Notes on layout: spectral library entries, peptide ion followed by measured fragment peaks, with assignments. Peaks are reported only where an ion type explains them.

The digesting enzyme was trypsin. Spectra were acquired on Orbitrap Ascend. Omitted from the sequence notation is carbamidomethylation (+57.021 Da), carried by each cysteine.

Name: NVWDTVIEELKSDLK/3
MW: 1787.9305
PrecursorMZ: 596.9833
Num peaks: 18
129.1021 9 y1-H2O
147.1131 8 y1
159.0916 15 imm W
186.1236 88 a2
214.1184 18 b2
260.1967 23 y2
403.1600 7 WDT internal
462.2559 6 y4
637.8651 12 y11++
695.3770 26 y12++
779.4084 7 y13-H2O++
779.9068 18 y13-NH3++
788.4169 100 y13++
832.4771 8 y7
961.5197 19 y8
1074.6016 23 y9
1173.6685 7 y10
1274.7284 6 y11
Match confidence: very strong, 99%

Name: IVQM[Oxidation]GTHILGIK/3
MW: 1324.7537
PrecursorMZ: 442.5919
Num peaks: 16
129.1023 26 y1-H2O
130.0861 19 y1-NH3
147.1129 44 y1
185.1648 86 a2
213.1598 21 b2
228.1337 13 VQ internal
251.1507 8 HI internal
317.2177 14 y3
430.3022 17 y4
493.2783 18 y9++
548.3021 72 y10-H2O++
548.7965 100 y10-NH3++
557.3082 30 y10++
606.8423 47 y11++
838.5171 20 y8
985.5487 17 y9
Match confidence: very strong, 99%

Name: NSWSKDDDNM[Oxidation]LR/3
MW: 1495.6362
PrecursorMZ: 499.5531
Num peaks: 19
159.0922 25 imm W
174.0872 34 a2
175.1187 33 y1
202.0829 27 b2
216.1342 12 SK internal
288.2037 14 y2
493.5490 19 precursor-H2O+++
493.8818 25 precursor-NH3+++
511.7326 23 y8++
523.2493 17 y9-CH4SO++
546.7411 18 y9-NH3++
549.2803 24 y4
555.2479 100 y9++
616.2875 15 y10-CH4SO++
648.2881 84 y10++
691.8055 16 y11++
692.3041 21 y11++ iso1
830.3650 16 y7-CH4SO
894.3636 42 y7
Match confidence: very strong, 99%